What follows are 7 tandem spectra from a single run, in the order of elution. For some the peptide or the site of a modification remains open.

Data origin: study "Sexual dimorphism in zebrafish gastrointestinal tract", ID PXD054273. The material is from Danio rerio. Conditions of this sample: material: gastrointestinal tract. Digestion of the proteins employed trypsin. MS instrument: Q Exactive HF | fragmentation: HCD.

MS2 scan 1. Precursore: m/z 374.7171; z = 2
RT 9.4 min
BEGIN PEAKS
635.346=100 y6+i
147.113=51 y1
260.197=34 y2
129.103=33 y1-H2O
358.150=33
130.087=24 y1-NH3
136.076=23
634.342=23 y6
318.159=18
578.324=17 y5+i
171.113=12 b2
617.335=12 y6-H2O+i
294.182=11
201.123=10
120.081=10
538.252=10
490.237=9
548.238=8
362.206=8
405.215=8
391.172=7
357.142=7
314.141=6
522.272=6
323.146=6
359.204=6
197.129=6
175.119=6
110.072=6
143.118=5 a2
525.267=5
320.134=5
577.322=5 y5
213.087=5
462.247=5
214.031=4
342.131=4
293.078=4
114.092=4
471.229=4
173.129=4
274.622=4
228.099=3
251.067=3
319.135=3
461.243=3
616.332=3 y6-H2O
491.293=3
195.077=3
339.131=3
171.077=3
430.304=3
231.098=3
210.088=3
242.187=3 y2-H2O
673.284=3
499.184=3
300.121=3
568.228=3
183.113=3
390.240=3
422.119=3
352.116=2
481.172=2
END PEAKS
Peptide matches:
1. IGSTEIK with an M+1 precursor: 95%
Backbone bonds with an ion: 4 of 6
Precursor neutral mass: 747.420 Da (M+1 peak)

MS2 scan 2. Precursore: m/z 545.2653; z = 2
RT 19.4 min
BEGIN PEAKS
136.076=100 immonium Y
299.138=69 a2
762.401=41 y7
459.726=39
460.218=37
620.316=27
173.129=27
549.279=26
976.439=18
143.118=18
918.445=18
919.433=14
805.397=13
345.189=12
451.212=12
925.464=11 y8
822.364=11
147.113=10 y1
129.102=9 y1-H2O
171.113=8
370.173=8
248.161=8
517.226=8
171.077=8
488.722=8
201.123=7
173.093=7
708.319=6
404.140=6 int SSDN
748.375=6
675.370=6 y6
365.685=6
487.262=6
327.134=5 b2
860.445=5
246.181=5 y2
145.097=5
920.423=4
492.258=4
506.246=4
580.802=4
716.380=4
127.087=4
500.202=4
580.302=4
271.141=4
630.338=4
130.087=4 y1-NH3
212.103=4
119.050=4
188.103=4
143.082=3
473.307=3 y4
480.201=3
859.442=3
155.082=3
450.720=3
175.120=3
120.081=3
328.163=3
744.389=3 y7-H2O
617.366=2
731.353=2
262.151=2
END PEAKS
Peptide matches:
1. YYSSDNIVK with an M+1 precursor: 90%
Backbone bonds with an ion: 6 of 8
Precursor neutral mass: 1088.516 Da (M+1 peak)

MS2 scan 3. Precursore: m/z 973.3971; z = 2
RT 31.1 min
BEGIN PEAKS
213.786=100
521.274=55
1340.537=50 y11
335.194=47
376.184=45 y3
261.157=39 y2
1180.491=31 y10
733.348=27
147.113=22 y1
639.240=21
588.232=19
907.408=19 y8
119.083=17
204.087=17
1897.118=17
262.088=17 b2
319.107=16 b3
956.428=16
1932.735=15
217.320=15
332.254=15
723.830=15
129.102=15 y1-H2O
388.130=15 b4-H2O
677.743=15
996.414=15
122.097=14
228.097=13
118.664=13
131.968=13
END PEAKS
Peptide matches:
1. TC[Carbamidomethyl]GSTVC[Carbamidomethyl]SWGSQC[Carbamidomethyl]VN[Deamidated]NK: 90%
2. TC[Carbamidomethyl]GSTVC[Carbamidomethyl]SWGSQC[Carbamidomethyl]VNN[Deamidated]K: 5%
Too few site-determining ions to place the modification firmly.
Backbone bonds with an ion: 8 of 16
Precursor neutral mass: 1944.780 Da

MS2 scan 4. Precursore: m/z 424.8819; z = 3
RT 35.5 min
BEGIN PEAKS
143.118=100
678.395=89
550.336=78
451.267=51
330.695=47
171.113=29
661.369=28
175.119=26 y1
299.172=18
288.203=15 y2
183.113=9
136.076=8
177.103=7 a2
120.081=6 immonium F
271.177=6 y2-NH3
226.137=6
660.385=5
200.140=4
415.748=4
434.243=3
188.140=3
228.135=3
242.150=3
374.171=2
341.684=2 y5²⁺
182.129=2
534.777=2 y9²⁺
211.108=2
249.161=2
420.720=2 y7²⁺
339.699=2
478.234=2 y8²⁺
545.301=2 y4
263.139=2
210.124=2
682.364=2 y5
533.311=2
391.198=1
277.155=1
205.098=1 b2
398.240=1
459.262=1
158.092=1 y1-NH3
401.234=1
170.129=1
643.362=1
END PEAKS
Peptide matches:
1. GFLDGTHQELR: 90%
Backbone bonds with an ion: 7 of 10
Precursor neutral mass: 1271.624 Da

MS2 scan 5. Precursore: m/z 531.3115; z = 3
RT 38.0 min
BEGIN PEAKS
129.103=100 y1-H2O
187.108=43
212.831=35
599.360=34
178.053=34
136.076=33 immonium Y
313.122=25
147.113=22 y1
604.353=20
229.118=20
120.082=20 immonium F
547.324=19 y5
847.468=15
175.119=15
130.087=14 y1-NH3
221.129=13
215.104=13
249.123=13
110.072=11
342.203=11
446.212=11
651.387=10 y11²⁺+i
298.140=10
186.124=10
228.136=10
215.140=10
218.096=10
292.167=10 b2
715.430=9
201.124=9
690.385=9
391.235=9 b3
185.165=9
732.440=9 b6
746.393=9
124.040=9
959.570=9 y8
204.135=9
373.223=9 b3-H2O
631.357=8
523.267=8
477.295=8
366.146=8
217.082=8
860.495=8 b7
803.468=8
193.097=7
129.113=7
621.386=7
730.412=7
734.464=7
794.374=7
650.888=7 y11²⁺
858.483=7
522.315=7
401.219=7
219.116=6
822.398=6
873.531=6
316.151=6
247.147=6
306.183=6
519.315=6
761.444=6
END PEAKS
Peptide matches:
1. YKVEIVQK[Carbamidomethyl]PFGVK: 70%
2. other: 30%
Precursor neutral mass: 1590.913 Da

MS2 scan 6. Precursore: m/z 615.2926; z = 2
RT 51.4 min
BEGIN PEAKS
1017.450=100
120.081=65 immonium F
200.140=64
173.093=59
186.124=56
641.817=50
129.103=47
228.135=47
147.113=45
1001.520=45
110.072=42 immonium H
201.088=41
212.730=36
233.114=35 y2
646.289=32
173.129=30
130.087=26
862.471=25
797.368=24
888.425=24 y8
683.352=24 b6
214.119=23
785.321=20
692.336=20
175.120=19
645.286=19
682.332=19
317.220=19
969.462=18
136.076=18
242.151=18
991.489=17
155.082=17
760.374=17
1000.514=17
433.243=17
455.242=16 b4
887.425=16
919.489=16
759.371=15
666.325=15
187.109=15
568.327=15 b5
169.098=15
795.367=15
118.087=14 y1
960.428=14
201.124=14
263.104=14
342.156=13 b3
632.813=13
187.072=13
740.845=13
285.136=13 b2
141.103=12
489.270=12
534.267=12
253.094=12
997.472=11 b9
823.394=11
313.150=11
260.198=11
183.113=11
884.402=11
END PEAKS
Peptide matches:
1. FHGILDQGEDV: 90%
Backbone bonds with an ion: 7 of 10
Precursor neutral mass: 1228.571 Da

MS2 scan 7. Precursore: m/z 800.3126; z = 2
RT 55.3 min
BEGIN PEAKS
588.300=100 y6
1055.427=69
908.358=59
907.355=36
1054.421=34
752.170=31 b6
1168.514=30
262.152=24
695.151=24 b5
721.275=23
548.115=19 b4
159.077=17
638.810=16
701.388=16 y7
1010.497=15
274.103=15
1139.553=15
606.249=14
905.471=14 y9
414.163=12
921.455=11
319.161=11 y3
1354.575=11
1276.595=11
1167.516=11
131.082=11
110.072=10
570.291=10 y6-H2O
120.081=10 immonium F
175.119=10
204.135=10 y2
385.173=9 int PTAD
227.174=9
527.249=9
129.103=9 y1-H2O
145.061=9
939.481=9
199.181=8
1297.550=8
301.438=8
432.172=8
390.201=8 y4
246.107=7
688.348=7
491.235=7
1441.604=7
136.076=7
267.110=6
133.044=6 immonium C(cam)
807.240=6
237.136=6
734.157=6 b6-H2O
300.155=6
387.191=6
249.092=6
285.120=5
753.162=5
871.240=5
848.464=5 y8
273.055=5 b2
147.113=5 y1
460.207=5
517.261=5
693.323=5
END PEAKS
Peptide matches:
1. C[Pyro-carbamidomethyl]EC[Carbamidomethyl]DM[Oxidation]GFIPTADGK: 75%
2. other: 25%
Precursor neutral mass: 1598.611 Da